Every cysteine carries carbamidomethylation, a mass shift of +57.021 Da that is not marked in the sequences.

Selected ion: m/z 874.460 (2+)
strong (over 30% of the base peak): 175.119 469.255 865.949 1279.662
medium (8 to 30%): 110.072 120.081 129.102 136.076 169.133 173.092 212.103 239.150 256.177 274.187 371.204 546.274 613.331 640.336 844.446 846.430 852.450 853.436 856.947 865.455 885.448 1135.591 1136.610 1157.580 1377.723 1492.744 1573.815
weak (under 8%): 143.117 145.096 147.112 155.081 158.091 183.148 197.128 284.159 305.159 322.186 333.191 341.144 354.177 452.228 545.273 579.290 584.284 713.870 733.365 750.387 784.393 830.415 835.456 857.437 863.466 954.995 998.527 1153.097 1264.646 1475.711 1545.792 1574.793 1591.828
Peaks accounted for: y1 at 175.119, y2 at 322.186, y3 at 469.255, y4 at 584.284, y6 at 784.393, y7 at 885.448, y8 at 998.527, y9 at 1135.591, y11 at 1377.723, y12 at 1492.744, b2 at 256.177, b3 at 371.204, b5 at 613.331, b6 at 750.387, b7 at 863.466, b11 at 1279.662, b11++ at 640.336, b12++ at 713.870, b13 at 1573.815, y1-NH3 at 158.091, y2-NH3 at 305.159, y3-NH3 at 452.228, y12-NH3 at 1475.711, b2-NH3 at 239.150, b3-NH3 at 354.177, b6-NH3 at 733.365, precursor-H2O++ at 865.455, precursor-NH3++ at 865.949, immonium H at 110.072, immonium F at 120.081
Putative peptide: VRDIEHLTSLDFFR
Chance of being right: 99%
Chemical formula: C79H122N22O23
Theoretical neutral mass: 1746.9053 Da
Intensity explained: 66%
Cleavages seen: 10 of 13
From protein: Autotaxin (ENPP2, Q13822)
Location: 827-840
Species: Homo sapiens
Neutral mass: 1746.905 Da
Residues whose order the peaks leave open: V1-R2, I4-E5, S9-L10

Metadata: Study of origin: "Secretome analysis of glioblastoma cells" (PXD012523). Material from Homo sapiens was analysed. Sample details: strain: LN308 glioblastoma cell line; material: conditioned medium (secretome); medium: serum-free DMEM; extract: ethanol-precipitated proteins, tryptic digest. The protease here was trypsin. MS instrument: Q Exactive | fragmentation: HCD.